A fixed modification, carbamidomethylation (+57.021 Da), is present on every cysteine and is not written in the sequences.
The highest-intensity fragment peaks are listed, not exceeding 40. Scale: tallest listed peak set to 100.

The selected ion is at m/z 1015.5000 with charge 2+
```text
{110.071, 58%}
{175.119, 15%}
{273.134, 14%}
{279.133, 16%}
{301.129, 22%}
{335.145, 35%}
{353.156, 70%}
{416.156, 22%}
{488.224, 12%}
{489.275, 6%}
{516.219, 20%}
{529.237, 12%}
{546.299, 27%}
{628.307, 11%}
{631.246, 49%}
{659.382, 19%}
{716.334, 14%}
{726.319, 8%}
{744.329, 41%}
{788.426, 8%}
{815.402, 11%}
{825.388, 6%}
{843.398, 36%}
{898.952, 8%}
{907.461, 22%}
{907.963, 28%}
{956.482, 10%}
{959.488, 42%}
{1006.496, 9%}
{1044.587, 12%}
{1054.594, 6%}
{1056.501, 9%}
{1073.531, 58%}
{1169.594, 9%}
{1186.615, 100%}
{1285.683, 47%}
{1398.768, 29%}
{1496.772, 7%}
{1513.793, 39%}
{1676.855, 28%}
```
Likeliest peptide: SQHYDLVLNGNEIGGGSIR picked at isotope +1, probability 90%
Mods: none | Monoisotopic mass: 2028.0025 Da | Bond coverage: 13 of 18
Ions assigned:
```text
{110.071, 58%} <imm H>
{175.119, 15%} <y1>
{273.134, 14%} <int(HY-CO)>
{279.133, 16%} <?>
{301.129, 22%} <int(HY)>
{335.145, 35%} <b3-H2O>
{353.156, 70%} <b3>
{416.156, 22%} <int(HYD)>
{488.224, 12%} <a4>
{489.275, 6%} <y5>
{516.219, 20%} <b4>
{529.237, 12%} <int(HYDL)>
{546.299, 27%} <y6>
{628.307, 11%} <?>
{631.246, 49%} <b5>
{659.382, 19%} <y7>
{716.334, 14%} <a6>
{726.319, 8%} <b6-H2O>
{744.329, 41%} <b6>
{788.426, 8%} <y8>
{815.402, 11%} <a7>
{825.388, 6%} <b7-H2O>
{843.398, 36%} <b7>
{898.952, 8%} <y17-NH3++>
{907.461, 22%} <y17++>
{907.963, 28%} <y17++ isotope>
{956.482, 10%} <b8>
{959.488, 42%} <y10>
{1006.496, 9%} <precursor-NH3++>
{1044.587, 12%} <?>
{1054.594, 6%} <?>
{1056.501, 9%} <y11-NH3>
{1073.531, 58%} <y11>
{1169.594, 9%} <y12-NH3>
{1186.615, 100%} <y12>
{1285.683, 47%} <y13>
{1398.768, 29%} <y14>
{1496.772, 7%} <y15-NH3>
{1513.793, 39%} <y15>
{1676.855, 28%} <y16>
```

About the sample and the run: Taxon: Homo sapiens. Sample conditions: strain: HEK293; material: cells; extract: total proteome; method: SILAC labelling; fraction: 01. Digestion protease: trypsin. Acquired with HCD fragmentation.